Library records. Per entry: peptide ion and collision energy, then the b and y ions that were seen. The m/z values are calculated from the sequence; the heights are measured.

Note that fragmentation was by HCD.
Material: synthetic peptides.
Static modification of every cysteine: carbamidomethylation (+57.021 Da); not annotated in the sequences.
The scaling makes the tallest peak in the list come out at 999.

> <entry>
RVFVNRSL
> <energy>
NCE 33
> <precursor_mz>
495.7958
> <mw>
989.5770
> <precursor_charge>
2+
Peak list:
132.102	419 <y1>
219.134	354 <y2>
256.177	97 <b2>
386.732	677 <b6^2+>
403.245	290 <b3>
430.248	387 <b7^2+>
502.314	516 <b4>
588.346	193 <y5>
616.357	451 <b5>
735.415	999 <y6>
834.483	902 <y7>

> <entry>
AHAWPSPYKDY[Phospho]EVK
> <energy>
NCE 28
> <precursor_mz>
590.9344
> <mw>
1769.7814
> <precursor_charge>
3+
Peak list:
147.113	260 <y1>
209.103	999 <b2>
246.181	320 <y2>
280.140	440 <b3>
282.140	20 <b5^2+>
375.224	20 <y3>
431.191	80 <y6^2+>
466.220	220 <b4>
561.249	440 <y8^2+>
563.273	30 <b5>
604.765	60 <y9^2+>
618.253	110 <y4>
650.305	140 <b6>
653.292	859 <y10^2+>
698.790	60 <b11^2+>
733.280	230 <y5>
746.331	410 <y11^2+>
763.311	220 <b12^2+>
781.850	859 <y12^2+>
861.375	210 <y6>
910.421	70 <b8>
1024.439	90 <y7>
1121.491	190 <y8>
1208.523	30 <y9>
1305.576	160 <y10>

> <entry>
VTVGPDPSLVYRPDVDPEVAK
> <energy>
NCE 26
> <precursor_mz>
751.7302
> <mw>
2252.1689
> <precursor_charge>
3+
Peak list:
147.113	10 <y1>
201.123	326 <b2>
218.150	51 <y2>
317.218	31 <y3>
357.213	112 <b4>
543.314	428 <y5>
563.299	10 <y10^2+>
569.293	20 <b6>
644.830	31 <y11^2+>
666.346	20 <b7>
694.364	51 <y12^2+>
750.906	31 <y13^2+>
757.409	31 <y7>
794.422	41 <y14^2+>
842.949	897 <y15^2+>
855.938	10 <b16^2+>
900.462	112 <y16^2+>
948.989	550 <y17^2+>
968.986	31 <b18^2+>
969.489	41 <y9>
977.499	999 <y18^2+>
1027.034	377 <y19^2+>
1077.557	51 <y20^2+>

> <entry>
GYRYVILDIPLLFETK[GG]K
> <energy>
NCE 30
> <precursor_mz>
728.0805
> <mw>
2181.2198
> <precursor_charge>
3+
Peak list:
147.113	30 <y1>
376.708	30 <b6^2+>
383.708	10 <y5^2+>
389.251	60 <y2>
433.250	20 <b7^2+>
440.250	20 <y6^2+>
490.298	130 <y3>
490.764	130 <b8^2+>
496.792	10 <y7^2+>
545.319	589 <y8^2+>
547.306	60 <b9^2+>
595.832	80 <b10^2+>
601.861	30 <y9^2+>
619.341	150 <y4>
639.325	70 <b5>
652.374	40 <b11^2+>
752.409	120 <b6>
766.409	539 <y5>
865.493	50 <b7>
879.493	400 <y6>
980.520	999 <b8>
992.578	160 <y7>
1089.630	529 <y8>
1093.604	539 <b9>
1190.657	10 <b10>
1202.714	10 <y9>
1303.741	60 <b11>
1317.741	10 <y10>

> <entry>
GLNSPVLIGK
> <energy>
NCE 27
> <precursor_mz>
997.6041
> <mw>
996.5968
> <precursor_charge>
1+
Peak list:
317.218	70 <y3>
372.188	110 <b4>
430.302	340 <y4>
469.241	40 <b5>
568.309	200 <b6>
626.424	509 <y6>
681.393	679 <b7>
713.456	190 <y7>
794.477	999 <b8>
827.499	140 <y8>
851.499	150 <b9>

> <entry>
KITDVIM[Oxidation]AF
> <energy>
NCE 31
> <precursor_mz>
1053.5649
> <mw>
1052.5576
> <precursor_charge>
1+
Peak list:
242.186	90 <b2>
343.234	190 <b3>
384.159	220 <y3>
458.261	569 <b4>
497.243	100 <y4>
557.329	969 <b5>
670.413	999 <b6>
817.449	270 <b7>
888.486	420 <b8>

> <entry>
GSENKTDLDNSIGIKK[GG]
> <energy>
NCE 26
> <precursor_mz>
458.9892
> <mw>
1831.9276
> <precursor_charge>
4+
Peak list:
145.061	230 <b2>
251.671	40 <y3^2+>
261.156	90 <y1>
280.182	30 <y4^2+>
336.724	30 <y5^2+>
366.662	40 <b7^2+>
367.880	20 <y9^3+>
380.240	50 <y6^2+>
388.146	20 <b4>
389.251	160 <y2>
437.261	20 <y7^2+>
480.717	30 <b9^2+>
482.603	20 <y12^3+>
494.775	60 <y8^2+>
502.335	569 <y3>
516.241	20 <b5>
537.739	40 <b10^2+>
551.317	30 <y9^2+>
559.356	999 <y4>
563.632	30 <y14^3+>
581.255	100 <b11^2+>
617.289	30 <b6>
672.440	200 <y5>
723.402	60 <y12^2+>
732.316	240 <b7>
759.472	140 <y6>
845.400	50 <b8>
873.515	20 <y7>
960.427	50 <b9>

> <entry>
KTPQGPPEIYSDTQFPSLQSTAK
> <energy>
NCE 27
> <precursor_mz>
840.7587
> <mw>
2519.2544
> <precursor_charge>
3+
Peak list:
147.113	20 <y1>
218.150	10 <y2>
230.150	50 <b2>
319.198	10 <y3>
406.230	60 <y4>
416.232	230 <y8^2+>
418.219	10 <b8^2+>
455.261	30 <b4>
474.761	10 <b9^2+>
489.766	110 <y9^2+>
512.283	30 <b5>
534.288	50 <y5>
556.293	20 <b10^2+>
599.809	20 <b11^2+>
647.372	30 <y6>
657.322	60 <b12^2+>
707.846	130 <b13^2+>
734.404	80 <y7>
771.875	90 <b14^2+>
786.881	10 <y14^2+>
831.457	999 <y8>
835.431	100 <b8>
845.410	120 <b15^2+>
948.515	130 <b9>
978.525	340 <y9>
1106.584	60 <y10>
1111.578	70 <b10>
1198.610	30 <b11>
1207.632	30 <y11>
1313.637	50 <b12>
1322.659	20 <y12>
1409.691	30 <y13>
1414.685	30 <b13>
1542.743	30 <b14>
1572.754	10 <y14>
1689.812	20 <b15>